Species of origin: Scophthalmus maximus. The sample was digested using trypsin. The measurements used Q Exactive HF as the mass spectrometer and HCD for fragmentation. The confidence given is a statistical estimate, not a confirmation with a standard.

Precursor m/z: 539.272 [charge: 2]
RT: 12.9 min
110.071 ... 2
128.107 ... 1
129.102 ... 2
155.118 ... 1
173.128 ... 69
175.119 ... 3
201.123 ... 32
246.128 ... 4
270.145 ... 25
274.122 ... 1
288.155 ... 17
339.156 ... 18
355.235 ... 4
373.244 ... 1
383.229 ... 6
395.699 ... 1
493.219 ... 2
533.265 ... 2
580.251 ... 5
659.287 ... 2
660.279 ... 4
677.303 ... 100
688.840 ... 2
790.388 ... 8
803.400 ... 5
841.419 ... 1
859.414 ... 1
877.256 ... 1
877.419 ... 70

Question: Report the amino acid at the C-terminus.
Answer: R, arginine.

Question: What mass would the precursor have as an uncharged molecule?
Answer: The calculation (m/z − 1.00728) × 2 returns 1076.529 Da.

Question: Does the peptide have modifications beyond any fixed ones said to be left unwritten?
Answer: Yes. To report: carbamidomethylation on C8.

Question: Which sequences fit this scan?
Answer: TVSLPSSC[Carbamidomethyl]AR
Assignment confidence: 0.99

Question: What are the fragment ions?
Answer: 175.119 is y1 +R | 493.219 is y4 +SC[Carbamidomethyl]A | 580.251 is y5 +S | 677.303 is y6 +P | 339.156 is y6++ | 790.388 is y7 +L | 395.699 is y7++ | 877.419 is y8 +S | 201.123 is b2 +TV | 288.155 is b3 +S | 659.287 is y6-H2O | 660.279 is y6-NH3 | 859.414 is y8-H2O | 270.145 is b3-H2O | 383.229 is b4-H2O | 173.128 is a2

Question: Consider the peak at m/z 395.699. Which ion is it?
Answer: m/z 395.699 is due to y7++, that is, the last 7 residues (LPSSCAR), charge 2+.

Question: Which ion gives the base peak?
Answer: The ion y6 gives the peak at m/z 677.303; it corresponds to the last 6 residues (PSSCAR), charge 1+.

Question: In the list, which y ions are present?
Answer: y1, y4, y5, y6, y7 and y8.

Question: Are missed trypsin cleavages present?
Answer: It has none.